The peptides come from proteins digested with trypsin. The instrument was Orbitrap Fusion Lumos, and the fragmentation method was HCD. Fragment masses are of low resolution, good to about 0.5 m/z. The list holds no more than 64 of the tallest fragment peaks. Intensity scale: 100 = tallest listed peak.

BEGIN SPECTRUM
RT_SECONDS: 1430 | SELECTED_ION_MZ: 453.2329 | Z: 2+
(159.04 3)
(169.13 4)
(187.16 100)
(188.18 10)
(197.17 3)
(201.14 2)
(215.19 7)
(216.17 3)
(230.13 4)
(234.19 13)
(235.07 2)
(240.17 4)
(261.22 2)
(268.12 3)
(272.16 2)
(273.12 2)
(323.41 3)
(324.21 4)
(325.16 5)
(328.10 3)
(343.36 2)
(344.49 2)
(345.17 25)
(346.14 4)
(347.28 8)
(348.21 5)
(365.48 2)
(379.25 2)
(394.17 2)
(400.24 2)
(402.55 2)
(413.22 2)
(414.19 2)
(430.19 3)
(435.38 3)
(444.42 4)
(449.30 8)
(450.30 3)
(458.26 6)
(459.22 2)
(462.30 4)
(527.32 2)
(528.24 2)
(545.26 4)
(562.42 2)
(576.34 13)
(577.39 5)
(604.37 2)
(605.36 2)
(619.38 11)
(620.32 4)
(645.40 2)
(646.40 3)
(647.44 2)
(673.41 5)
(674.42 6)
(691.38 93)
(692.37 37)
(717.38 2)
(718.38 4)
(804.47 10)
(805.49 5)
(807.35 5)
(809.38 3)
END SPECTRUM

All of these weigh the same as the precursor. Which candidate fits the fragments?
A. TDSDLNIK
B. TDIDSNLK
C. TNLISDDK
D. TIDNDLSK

It's D: TIDNDLSK. For the b and y ions, the match counts are 4 for A, 5 for B, 5 for C and 10 for D.

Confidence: 99%
Interpreted peaks: 187.16 [a2], 197.17 [b2-H2O], 215.19 [b2], 234.19 [y2], 347.28 [y3], 462.30 [y4], 576.34 [y5], 577.39 [y5 isotope], 673.41 [y6-H2O], 674.42 [y6-NH3], 691.38 [y6], 692.37 [y6 isotope], 804.47 [y7], 805.49 [y7 isotope]